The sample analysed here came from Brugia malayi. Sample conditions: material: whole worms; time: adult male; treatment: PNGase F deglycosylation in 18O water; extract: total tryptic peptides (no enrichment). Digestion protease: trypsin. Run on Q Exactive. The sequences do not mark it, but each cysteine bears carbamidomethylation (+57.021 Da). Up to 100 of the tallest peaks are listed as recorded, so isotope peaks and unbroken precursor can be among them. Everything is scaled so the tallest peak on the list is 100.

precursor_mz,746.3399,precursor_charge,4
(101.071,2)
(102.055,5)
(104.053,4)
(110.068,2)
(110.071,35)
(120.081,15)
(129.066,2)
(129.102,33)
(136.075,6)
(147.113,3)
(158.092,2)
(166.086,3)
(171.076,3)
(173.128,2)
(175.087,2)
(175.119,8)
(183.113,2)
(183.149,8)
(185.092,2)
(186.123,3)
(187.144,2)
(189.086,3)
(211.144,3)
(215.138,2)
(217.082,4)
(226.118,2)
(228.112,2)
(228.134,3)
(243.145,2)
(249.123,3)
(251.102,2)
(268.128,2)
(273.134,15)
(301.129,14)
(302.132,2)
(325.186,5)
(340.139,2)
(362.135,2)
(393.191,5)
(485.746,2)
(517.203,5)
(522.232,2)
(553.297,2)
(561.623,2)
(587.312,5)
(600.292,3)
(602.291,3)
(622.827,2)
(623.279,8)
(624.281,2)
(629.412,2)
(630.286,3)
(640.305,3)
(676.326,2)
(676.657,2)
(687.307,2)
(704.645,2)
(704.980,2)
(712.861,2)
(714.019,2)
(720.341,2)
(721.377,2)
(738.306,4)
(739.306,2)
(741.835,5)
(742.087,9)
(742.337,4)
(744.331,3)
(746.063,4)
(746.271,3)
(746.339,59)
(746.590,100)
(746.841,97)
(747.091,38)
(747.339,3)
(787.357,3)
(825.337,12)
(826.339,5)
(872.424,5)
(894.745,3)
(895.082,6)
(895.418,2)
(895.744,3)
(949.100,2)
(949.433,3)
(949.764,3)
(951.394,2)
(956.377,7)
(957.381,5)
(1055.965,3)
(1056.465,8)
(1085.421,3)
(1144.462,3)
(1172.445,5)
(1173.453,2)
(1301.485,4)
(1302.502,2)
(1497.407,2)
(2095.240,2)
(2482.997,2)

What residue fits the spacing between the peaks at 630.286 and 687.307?
Gap of 57.021 observed, consistent with residue mass 57.021 for glycine (G).

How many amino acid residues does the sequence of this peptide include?
Length: 26 residues.

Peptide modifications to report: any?
No, none.

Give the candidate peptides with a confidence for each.
1. HYSEIGGKPINLDKEESEMSDTESMR (99%)

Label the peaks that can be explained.
102.055: imm(E)
104.053: imm(M)
110.071: imm(H)
136.075: imm(Y)
158.092: y1-17
175.119: y1
183.149: internal-PI-28
186.123: internal-GK
189.086: internal-SE-28
211.144: internal-PI
217.082: internal-SE
228.134: internal-IN
243.145: internal-GGK
251.102: internal-YS
273.134: a2
301.129: b2
302.132: b2 isotope
325.186: internal-PIN
393.191: y3
517.203: b4
522.232: y4
553.297: internal-PINLD
602.291: a5
623.279: y5
624.281: y5 isotope
630.286: b5
676.326: b18(3+)
676.657: b18(3+) isotope
687.307: b6
712.861: b13(2+)
738.306: y6
739.306: y6 isotope
741.835: prec-18(4+)
742.087: prec-17(4+)
742.337: prec-17(4+) isotope
744.331: b7
746.339: prec(4+)
746.590: prec(4+) isotope
746.841: prec(4+) 2nd isotope
747.091: prec(4+) 3rd isotope
787.357: b21(3+)
825.337: y7
826.339: y7 isotope
872.424: b8
894.745: y24(3+)
895.082: y24(3+) isotope
895.418: y24(3+) 2nd isotope
895.744: y24(3+) 3rd isotope
949.100: y25(3+)
949.433: y25(3+) isotope
949.764: y25(3+) 2nd isotope
956.377: y8
957.381: y8 isotope
1055.965: y18(2+)
1085.421: y9
1172.445: y10
1173.453: y10 isotope
1301.485: y11

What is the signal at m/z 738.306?
Peak at m/z 738.306, assigned y6: the last 6 residues (DTESMR), charge 1+.

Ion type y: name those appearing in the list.
y1, y3, y4, y5, y6, y7, y8, y9, y10, y11, y18, y24 and y25.

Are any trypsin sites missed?
The missed-cleavage count is 1, with no cut after K14.